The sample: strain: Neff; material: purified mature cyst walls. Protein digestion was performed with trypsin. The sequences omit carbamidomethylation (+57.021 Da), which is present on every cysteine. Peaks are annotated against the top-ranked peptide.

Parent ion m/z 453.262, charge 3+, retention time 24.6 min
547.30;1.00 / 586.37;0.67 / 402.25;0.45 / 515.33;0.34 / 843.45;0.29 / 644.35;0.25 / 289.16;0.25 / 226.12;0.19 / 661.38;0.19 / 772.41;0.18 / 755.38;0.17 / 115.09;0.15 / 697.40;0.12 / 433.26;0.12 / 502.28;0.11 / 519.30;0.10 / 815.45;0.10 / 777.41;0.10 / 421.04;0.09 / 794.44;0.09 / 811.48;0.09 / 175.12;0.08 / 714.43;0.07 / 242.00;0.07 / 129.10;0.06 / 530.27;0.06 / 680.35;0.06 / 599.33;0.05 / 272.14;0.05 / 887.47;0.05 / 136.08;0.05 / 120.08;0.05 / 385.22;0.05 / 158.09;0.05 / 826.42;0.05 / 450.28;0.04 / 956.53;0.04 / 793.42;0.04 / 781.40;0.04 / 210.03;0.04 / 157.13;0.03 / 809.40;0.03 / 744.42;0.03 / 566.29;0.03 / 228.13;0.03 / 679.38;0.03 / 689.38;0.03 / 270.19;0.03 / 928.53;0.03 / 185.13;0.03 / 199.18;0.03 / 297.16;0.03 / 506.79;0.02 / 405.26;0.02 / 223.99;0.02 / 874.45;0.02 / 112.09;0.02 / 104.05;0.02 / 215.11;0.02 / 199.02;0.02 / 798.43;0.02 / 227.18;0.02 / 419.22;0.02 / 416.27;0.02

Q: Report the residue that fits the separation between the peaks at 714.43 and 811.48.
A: A residue mass of 97.05, that of proline (P), matches the observed gap of 97.05.

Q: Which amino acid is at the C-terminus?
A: It is arginine (R).

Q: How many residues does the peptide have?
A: Peptide length = 12 residues.

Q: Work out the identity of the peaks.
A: 175.12 y1 +R, 289.16 y3 +GG, 402.25 y4 +L, 515.33 y5 +I, 586.37 y6 +A, 714.43 y7 +Q, 811.48 y8 +P, 270.19 b2 +RL, 433.26 b3 +Y, 547.30 b4 +N, 644.35 b5 +P, 772.41 b6 +Q, 843.45 b7 +A, 956.53 b8 +I, 158.09 y1-NH3, 215.11 y2-NH3, 272.14 y3-NH3, 385.22 y4-NH3, 697.40 y7-NH3, 530.27 b4-NH3, 755.38 b6-NH3, 826.42 b7-NH3, 405.26 a3, 519.30 a4, 744.42 a6, 815.45 a7, 928.53 a8, 157.13 int. AI-CO, 185.13 int. AI, 199.18 int. IL-CO, 226.12 int. PQ, 227.18 int. IL, 228.13 int. LGG, 297.16 int. PQA, 112.09 imm(R-NH3), 136.08 imm(Y)

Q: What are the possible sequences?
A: RLYNPQAILGGR (confidence 0.99)

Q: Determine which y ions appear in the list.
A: y1, y3, y4, y5, y6, y7 and y8.

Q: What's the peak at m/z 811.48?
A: Assignment for m/z 811.48: y8, i.e. the last 8 residues (PQAILGGR), charge 1+.